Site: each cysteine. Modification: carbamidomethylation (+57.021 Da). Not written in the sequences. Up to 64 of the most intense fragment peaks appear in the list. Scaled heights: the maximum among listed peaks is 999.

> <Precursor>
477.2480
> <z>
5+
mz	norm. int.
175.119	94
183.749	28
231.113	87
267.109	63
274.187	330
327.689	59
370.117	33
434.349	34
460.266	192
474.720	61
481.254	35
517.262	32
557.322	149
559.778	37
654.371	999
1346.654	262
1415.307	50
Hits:
1. QFIHSTGHGIGLDVHEPPWVR (0.90)
Theoretical neutral mass: 2381.2029 Da; Error: +0.3 ppm; Bond coverage: 5 of 20; Protein: Putative creatinase (pepQ, A0A060HJK0); Protein's organism: Nitrososphaera viennensis; Measured neutral mass: 2381.204 Da; Order not fixed by the main ion series: Q1-E16
Peaks accounted for:
y1	175.119
y2	274.187
y3	460.266
y4	557.322
y5	654.371
y5^2	327.689
b9-17^2	474.720
b11-17^2	559.778
b13-17	1346.654
internal HE	267.109

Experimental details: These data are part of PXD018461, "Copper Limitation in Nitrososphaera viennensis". The sample comes from Nitrososphaera viennensis EN76. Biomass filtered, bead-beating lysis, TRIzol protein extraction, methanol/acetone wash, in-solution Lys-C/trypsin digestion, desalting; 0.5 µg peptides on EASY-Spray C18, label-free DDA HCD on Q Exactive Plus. Sample conditions: strain: EN76; material: cells; treatment: copper limitation (TETA chelator); time: 13 days; extract: TRIzol protein extract. Digestion: trypsin. Source instrument: Q Exactive Plus. Fragment m/z values are singly charged equivalents where a charge could be assigned, and as recorded otherwise.